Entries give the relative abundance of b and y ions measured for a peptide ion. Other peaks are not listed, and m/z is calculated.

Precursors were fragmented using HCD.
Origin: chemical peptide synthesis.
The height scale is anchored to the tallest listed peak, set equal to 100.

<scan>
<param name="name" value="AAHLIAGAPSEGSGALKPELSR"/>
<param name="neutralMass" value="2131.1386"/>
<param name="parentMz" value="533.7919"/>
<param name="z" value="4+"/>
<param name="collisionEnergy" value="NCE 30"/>
<mass_to_charge>143.081 175.119 262.151 280.140 301.169 317.687 353.205 353.206 365.216 375.235 393.224 401.732 421.758 444.237 445.248 457.277 476.588 485.788 500.267 504.278 506.309 529.304 557.814 577.346 601.330 622.336 634.367 665.852 705.404 714.378 729.425 749.897 778.407 842.509 889.489 913.547 970.568 1057.600 1114.621</mass_to_charge>
<height>0.5 2.4 0.5 8.7 9.6 1.2 3.1 3.1 5.3 3.0 13.5 1.2 1.1 0.4 1.7 2.4 100.0 9.3 1.6 1.4 10.0 10.4 35.5 6.8 34.1 20.9 29.7 42.0 44.7 37.6 5.1 0.6 1.0 2.3 0.8 0.9 1.2 0.6 0.9</height>
<label>"b2" "y1" "y2" "b3" "y5²⁺" "b7²⁺" "y10³⁺" "b8²⁺" "y6²⁺" "y3" "b4" "b9²⁺" "y7²⁺" "y13³⁺" "b10²⁺" "y8²⁺" "y14³⁺" "y9²⁺" "y15³⁺" "y4" "b5" "y10²⁺" "y11²⁺" "b6" "y5" "y12²⁺" "b7" "y13²⁺" "b8" "y14²⁺" "y6" "y15²⁺" "y16²⁺" "y7" "b10" "y8" "y9" "y10" "y11"</label>
</scan>

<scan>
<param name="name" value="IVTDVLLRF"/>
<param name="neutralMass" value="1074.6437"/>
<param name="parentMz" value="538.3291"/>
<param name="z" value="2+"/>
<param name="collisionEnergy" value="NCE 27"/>
<mass_to_charge>166.086 213.160 314.207 322.187 324.216 429.234 432.253 435.271 455.790 481.787 528.303 548.355 641.387 647.424 754.471 762.451 863.499 910.572 962.567</mass_to_charge>
<height>1.7 47.6 4.6 5.0 0.4 6.4 3.4 9.2 1.9 0.8 3.1 16.1 1.2 13.4 0.2 13.1 100.0 1.1 8.8</height>
<label>"y1" "b2" "b3" "y2" "y5²⁺" "b4" "y7²⁺" "y3" "b8²⁺" "y8²⁺" "b5" "y4" "b6" "y5" "b7" "y6" "y7" "b8" "y8"</label>
</scan>

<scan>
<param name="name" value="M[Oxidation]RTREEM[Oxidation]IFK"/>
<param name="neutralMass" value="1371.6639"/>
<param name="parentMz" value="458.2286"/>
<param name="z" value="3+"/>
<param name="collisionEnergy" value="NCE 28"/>
<mass_to_charge>147.113 281.150 294.181 345.671 407.265 410.193 483.710 535.271 540.252 554.301 613.786 683.343</mass_to_charge>
<height>51.3 4.1 21.6 2.9 1.0 22.2 75.6 4.9 100.0 3.9 98.5 2.0</height>
<label>"y1" "b4²⁺" "y2" "b5²⁺" "y3" "b6²⁺" "b7²⁺" "y8²⁺" "b8²⁺" "y4" "b9²⁺" "y5"</label>
</scan>

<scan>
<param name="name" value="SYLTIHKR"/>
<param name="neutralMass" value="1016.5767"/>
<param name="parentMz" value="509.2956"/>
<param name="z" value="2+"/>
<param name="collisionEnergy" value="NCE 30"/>
<mass_to_charge>175.119 251.103 277.182 303.214 327.706 364.187 384.248 440.273 465.234 465.780 553.357 654.405 715.377 767.489</mass_to_charge>
<height>34.4 73.8 6.0 11.2 21.0 15.0 53.5 43.6 15.7 18.0 47.9 100.0 2.6 81.3</height>
<label>"y1" "b2" "y4²⁺" "y2" "y5²⁺" "b3" "y6²⁺" "y3" "b4" "y7²⁺" "y4" "y5" "b6" "y6"</label>
</scan>

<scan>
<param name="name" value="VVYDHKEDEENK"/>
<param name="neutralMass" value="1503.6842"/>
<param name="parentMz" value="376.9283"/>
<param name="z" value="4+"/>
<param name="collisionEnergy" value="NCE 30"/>
<mass_to_charge>147.113 199.144 261.156 343.493 390.198 436.190 446.206 469.213 514.736 519.241 572.249 634.268 653.781 763.310 891.405</mass_to_charge>
<height>46.3 11.2 55.8 3.9 10.5 35.2 4.8 4.2 100.0 31.6 70.1 18.0 93.8 34.8 38.8</height>
<label>"y1" "b2" "y2" "y8³⁺" "y3" "y10³⁺" "y7²⁺" "y11³⁺" "y8²⁺" "y4" "y9²⁺" "y5" "y10²⁺" "y6" "y7"</label>
</scan>

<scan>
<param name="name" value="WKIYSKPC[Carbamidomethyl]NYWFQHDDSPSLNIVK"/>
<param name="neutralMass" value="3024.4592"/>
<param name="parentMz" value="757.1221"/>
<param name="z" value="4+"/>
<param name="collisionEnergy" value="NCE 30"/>
<mass_to_charge>147.113 246.181 315.182 359.265 385.742 428.266 473.308 591.329 612.815 673.424 676.844 685.317 723.660 740.677 750.378 752.670 763.866 770.477 783.376 812.386 814.032 837.400 843.418 857.509 866.741 889.741 904.436 924.949 947.134 972.536 981.971 1027.473 1061.986 1087.563 1110.513 1177.028 1218.076 1224.622</mass_to_charge>
<height>52.7 51.8 66.4 10.6 4.0 49.2 12.5 4.8 44.0 6.0 6.3 9.2 6.4 21.5 14.7 6.6 7.2 31.7 6.2 24.2 8.4 6.3 15.9 23.2 55.1 6.9 100.0 7.5 13.9 27.0 10.7 10.2 8.1 40.0 53.9 12.6 8.4 13.6</height>
<label>"y1" "y2" "b2" "y3" "y7²⁺" "b3" "y4" "b4" "y11²⁺" "y6" "y12²⁺" "b15³⁺" "b16³⁺" "y18³⁺" "y13²⁺" "b17³⁺" "b11²⁺" "y7" "y19³⁺" "y20³⁺" "b19³⁺" "b12²⁺" "y14²⁺" "y8" "y21³⁺" "b21³⁺" "y22³⁺" "y15²⁺" "y23³⁺" "y9" "y16²⁺" "b15²⁺" "y17²⁺" "y10" "y18²⁺" "b18²⁺" "y20²⁺" "y11"</label>
</scan>

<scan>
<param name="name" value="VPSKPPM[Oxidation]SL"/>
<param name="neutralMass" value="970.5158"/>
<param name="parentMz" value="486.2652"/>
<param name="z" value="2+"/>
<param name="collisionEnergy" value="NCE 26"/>
<mass_to_charge>132.102 197.128 219.134 284.160 366.169 377.202 388.205 412.255 420.718 436.731 463.222 560.275 688.370 753.396 775.402 840.428 872.455</mass_to_charge>
<height>0.7 4.7 2.1 0.5 0.1 1.2 0.1 0.9 0.9 100.0 0.3 7.5 1.9 1.5 16.6 0.3 12.9</height>
<label>"y1" "b2" "y2" "b3" "y3" "b7²⁺" "y7²⁺" "b4" "b8²⁺" "y8²⁺" "y4" "y5" "y6" "b7" "y7" "b8" "y8"</label>
</scan>

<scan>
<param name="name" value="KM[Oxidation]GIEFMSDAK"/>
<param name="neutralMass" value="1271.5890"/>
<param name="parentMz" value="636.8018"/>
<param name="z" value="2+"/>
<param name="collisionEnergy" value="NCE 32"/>
<mass_to_charge>147.113 218.150 276.138 333.177 420.209 427.201 446.243 551.249 572.754 575.286 698.318 722.354 827.360 853.395 940.427 940.444 997.466 1055.454 1126.491 1144.501</mass_to_charge>
<height>43.3 100.0 12.4 15.4 33.4 1.7 5.3 23.3 1.7 8.7 27.2 13.5 37.8 8.4 10.0 10.0 73.5 24.3 9.2 30.0</height>
<label>"y1" "y2" "b2" "y3" "y4" "b7²⁺" "b4" "y5" "y10²⁺" "b5" "y6" "b6" "y7" "b7" "b8" "y8" "y9" "b9" "b10" "y10"</label>
</scan>

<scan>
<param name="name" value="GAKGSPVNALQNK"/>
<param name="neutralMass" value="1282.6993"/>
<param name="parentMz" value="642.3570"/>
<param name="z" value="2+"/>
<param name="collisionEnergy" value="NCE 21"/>
<mass_to_charge>147.113 257.161 261.156 314.182 389.214 401.214 502.298 573.336 578.328 597.336 687.378 782.416 883.500 895.500 970.532 1023.558 1027.553</mass_to_charge>
<height>4.6 24.5 22.2 14.0 18.5 76.5 13.7 5.4 84.5 12.5 12.2 11.8 85.2 16.9 20.8 19.0 100.0</height>
<label>"y1" "b3" "y2" "b4" "y3" "b5" "y4" "y5" "y11²⁺" "b7" "y6" "b9" "y8" "b10" "y9" "b11" "y10"</label>
</scan>

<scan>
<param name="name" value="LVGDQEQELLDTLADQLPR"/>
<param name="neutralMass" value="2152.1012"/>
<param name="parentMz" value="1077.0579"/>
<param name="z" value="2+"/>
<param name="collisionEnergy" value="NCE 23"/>
<mass_to_charge>175.119 213.160 272.172 385.208 385.256 513.314 628.341 642.309 699.378 770.368 812.462 884.957 899.411 913.510 942.471 970.982 1012.495 1020.516 1028.537 1125.579 1141.621 1240.606 1254.705 1341.653 1383.748 1454.737 1511.806 1525.774 1640.849 1768.860 1768.908 1881.944</mass_to_charge>
<height>2.9 1.4 100.0 2.2 40.8 21.9 40.2 12.1 54.5 13.3 22.6 10.7 21.1 36.0 1.9 39.0 37.3 5.4 76.2 35.2 45.8 22.3 25.7 9.7 13.2 11.0 7.8 7.8 7.1 5.1 5.1 6.8</height>
<label>"y1" "b2" "y2" "b4" "y3" "y4" "y5" "b6" "y6" "b7" "y7" "y15²⁺" "b8" "y8" "y16²⁺" "y17²⁺" "b9" "y18²⁺" "y9" "b10" "y10" "b11" "y11" "b12" "y12" "b13" "y13" "b14" "y14" "b16" "y15" "b17"</label>
</scan>

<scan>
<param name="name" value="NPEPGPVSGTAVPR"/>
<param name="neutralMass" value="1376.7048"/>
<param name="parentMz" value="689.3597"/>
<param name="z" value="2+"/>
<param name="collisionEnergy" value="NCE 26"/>
<mass_to_charge>175.119 212.103 272.172 341.146 371.240 438.198 442.253 470.764 495.220 519.291 543.325 583.812 600.346 632.338 687.378 691.341 778.373 786.447 883.500 940.521 1037.574 1106.548 1166.616</mass_to_charge>
<height>0.4 36.5 10.9 39.7 1.8 0.2 4.0 2.5 2.4 47.5 1.0 7.8 6.4 11.0 11.9 0.9 0.5 1.0 7.7 6.7 100.0 1.6 5.0</height>
<label>"y1" "b2" "y2" "b3" "y3" "b4" "y9²⁺" "y10²⁺" "b5" "y11²⁺" "y5" "y12²⁺" "y6" "y13²⁺" "y7" "b7" "b8" "y8" "y9" "y10" "y11" "b12" "y12"</label>
</scan>

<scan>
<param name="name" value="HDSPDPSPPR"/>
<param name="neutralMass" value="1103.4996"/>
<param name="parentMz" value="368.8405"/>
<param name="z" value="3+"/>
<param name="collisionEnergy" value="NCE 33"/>
<mass_to_charge>175.119 185.116 253.093 272.172 277.158 340.125 369.224 456.257 552.205 553.309</mass_to_charge>
<height>37.3 2.4 21.0 9.0 1.5 26.5 100.0 10.5 25.3 11.2</height>
<label>"y1" "y3²⁺" "b2" "y2" "y5²⁺" "b3" "y3" "y4" "b5" "y5"</label>
</scan>